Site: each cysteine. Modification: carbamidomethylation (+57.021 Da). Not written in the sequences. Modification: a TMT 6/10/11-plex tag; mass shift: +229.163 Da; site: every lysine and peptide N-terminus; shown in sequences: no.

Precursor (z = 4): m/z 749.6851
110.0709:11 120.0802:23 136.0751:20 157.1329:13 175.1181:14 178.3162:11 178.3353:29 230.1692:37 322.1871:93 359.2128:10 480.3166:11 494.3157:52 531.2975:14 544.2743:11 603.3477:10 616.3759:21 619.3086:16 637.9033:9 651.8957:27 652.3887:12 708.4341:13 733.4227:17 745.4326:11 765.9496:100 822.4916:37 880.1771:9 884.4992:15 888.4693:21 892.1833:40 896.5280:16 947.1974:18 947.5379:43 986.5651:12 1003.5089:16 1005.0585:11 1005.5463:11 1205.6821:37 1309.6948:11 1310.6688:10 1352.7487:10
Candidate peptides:
1. EATVKPFAIDIFPVTNKDFR	0.99
Mods: only the fixed ones
Chemical formula: C132[13C]12H226N29[15N]3O36
Theoretical neutral mass: 2994.7151 Da
Error: -1.3 ppm
Cleavages seen: 11 of 19
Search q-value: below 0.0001
Protein: Inactive C-alpha-formylglycine-generating enzyme 2 (SUMF2, Q8NBJ7)
Location: 56-75
Protein's organism: Homo sapiens
Peak labels:
120.0802 → Imm-F
175.1181 → y1
230.1692 → whole tag
322.1871 → y2
359.2128 → b1
494.3157 → b5++
531.2975 → b3
544.2743 → internal PFAID
603.3477 → y8++
616.3759 → b7++
651.8957 → b8++
708.4341 → b9++
733.4227 → y10++
745.4326 → p-NH3++++
765.9496 → b10++
822.4916 → b11++
884.4992 → internal PVTNKD
892.1833 → b18+++
1005.0585 → y15++
1205.6821 → y8
1352.7487 → y9

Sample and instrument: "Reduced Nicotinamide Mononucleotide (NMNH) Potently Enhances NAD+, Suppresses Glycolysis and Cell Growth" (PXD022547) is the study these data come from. The analysed material came from Homo sapiens. Sample conditions: material: cultured cells. Peptides were generated by digestion with trypsin. Recorded with HCD fragmentation (instrument: Orbitrap Fusion Lumos).